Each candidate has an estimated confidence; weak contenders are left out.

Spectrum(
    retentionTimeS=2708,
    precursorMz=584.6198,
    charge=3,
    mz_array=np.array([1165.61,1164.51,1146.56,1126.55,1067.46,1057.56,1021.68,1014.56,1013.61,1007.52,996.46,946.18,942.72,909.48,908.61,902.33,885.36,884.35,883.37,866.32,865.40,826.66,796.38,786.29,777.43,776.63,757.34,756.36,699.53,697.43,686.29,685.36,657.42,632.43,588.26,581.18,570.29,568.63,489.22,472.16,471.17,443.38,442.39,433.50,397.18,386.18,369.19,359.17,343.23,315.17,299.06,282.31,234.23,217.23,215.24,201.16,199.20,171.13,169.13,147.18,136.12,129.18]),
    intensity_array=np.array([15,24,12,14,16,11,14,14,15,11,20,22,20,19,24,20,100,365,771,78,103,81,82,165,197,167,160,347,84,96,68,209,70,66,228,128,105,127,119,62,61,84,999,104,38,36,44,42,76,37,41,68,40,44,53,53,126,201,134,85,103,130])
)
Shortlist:
1. SSDQAVPAIPTSNSYSK | 99%
Formula: C74H118N20O29 | Theoretical neutral mass: 1750.8374 Da | Precursor error: +0.1 ppm | Explained intensity: 67% | Backbone bonds with an ion: 8 of 16 | Taxon: Mus musculus | Precursor neutral mass: 1750.838 Da | Stretches of unproven order: S1-A5, P7-A8, T11-S14
Interpreted peaks: 129.18 (y(1)-H2O); 136.12 (imm. Y); 147.18 (y(1)); 199.20 (y(3)^2); 217.23 (y(2)-NH3); 234.23 (y(2)); 397.18 (y(3)); 442.39 (y(8)^2); 471.17 (b(5)-H2O); 472.16 (b(5)-NH3); 489.22 (b(5)); 570.29 (b(6)-H2O); 581.18 (y(5)-NH3); 588.26 (b(6)); 632.43 (y(12)^2); 657.42 (a(7)); 685.36 (y(6) or b(7)); 756.36 (b(8)); 757.34 (b(8) iso1); 786.29 (y(7)); 865.40 (y(8)-H2O); 883.37 (y(8)); 884.35 (y(8) iso1); 996.46 (y(9)); 1164.51 (y(11)); 1165.61 (y(11) iso1)

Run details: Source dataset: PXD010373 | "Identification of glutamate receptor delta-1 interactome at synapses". Sample source (organism): Mus musculus. Experimental condition: strain: Swiss; material: brain synaptic membrane fraction; time: postnatal day 15; extract: immunoprecipitation, on-bead tryptic digest. The protease used was trypsin. Acquisition details: instrument Orbitrap Fusion Lumos, fragmentation HCD. Low-resolution MS/MS; allow 0.5 m/z on fragment masses.